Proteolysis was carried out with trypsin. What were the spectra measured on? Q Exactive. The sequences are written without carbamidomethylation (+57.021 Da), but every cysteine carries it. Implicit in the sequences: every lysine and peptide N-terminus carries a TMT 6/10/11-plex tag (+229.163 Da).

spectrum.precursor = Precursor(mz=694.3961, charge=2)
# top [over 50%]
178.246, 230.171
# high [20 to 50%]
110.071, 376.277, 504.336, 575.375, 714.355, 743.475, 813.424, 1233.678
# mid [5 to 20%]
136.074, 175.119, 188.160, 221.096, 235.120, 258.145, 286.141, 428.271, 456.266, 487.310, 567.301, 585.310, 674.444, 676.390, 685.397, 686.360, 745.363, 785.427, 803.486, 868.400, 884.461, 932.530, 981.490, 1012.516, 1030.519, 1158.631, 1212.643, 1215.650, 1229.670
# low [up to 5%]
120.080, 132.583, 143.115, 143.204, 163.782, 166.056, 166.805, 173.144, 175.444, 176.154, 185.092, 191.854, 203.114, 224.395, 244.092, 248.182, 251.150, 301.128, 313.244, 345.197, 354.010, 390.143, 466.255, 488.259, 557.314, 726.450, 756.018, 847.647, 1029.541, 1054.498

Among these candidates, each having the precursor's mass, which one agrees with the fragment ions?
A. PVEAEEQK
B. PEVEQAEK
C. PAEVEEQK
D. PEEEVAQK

D; PEEEVAQK. Totals of matched b and y ions: 4 for A, 4 for B, 4 for C and 12 for D.

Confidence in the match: near certain, 99%
Fragment annotation: intact tag (230.171); y1 (376.277); a2 (428.271); b2 (456.266); y2-NH3 (487.310); y2 (504.336); a3 (557.314); b3-H2O (567.301); y3 (575.375); b3 (585.310); y4 (674.444); precursor-H2O(2+) (685.397); a4 (686.360); b4 (714.355); a5 (785.427); y5 (803.486); b5 (813.424); b6 (884.461); y6 (932.530); b7 (1012.516)